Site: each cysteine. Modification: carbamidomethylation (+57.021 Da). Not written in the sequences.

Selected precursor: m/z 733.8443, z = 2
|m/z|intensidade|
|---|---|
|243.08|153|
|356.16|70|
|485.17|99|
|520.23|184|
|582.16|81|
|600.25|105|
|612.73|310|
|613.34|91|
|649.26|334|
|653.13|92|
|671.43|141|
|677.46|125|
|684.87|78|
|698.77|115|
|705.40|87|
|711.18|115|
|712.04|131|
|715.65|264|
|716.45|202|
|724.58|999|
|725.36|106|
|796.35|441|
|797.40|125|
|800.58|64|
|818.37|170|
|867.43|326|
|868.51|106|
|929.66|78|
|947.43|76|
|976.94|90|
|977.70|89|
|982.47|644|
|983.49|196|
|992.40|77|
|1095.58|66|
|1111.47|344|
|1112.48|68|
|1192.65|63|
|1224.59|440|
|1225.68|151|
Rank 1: IELEDAFENMGAK
Chance of being right: 99%
Formula: C63H99N15O23S
Calculated monoisotopic mass: 1465.6759 Da
Precursor error: -1.3 ppm
Share of listed intensity explained: 77%
Cleavages seen: 9 of 12
Neutral mass: 1465.674 Da
Termini: one end was not made by the enzyme
Order taken from the database: N9-M10, G11-K13
Peaks accounted for:
- y5, 520.23
- y6, 649.26
- y7, 796.35
- y8, 867.43
- y9, 982.47
- y10, 1111.47
- y11, 1224.59
- y11 2+, 612.73
- y12 2+, 677.46
- b2, 243.08
- b3, 356.16
- b4, 485.17
- b5, 600.25
- b6, 671.43
- b7, 818.37
- b8, 947.43
- b10, 1192.65
- b5-H2O, 582.16
- p-H2O 2+, 724.58
- y7 13C, 797.40
- y8 13C, 868.51
- y9 13C, 983.49
- y10 13C, 1112.48
- y11 13C, 1225.68

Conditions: The sample analysed here came from Bacillus subtilis subsp. subtilis str. 168. Recorded for this sample: strain: 168 trp+; material: cells (intracellular proteins); extract: Lys-C digest; method: LTQ Orbitrap Elite, CID. The method of fragmentation was CID. MS2 resolution: low (0.5 m/z tolerance).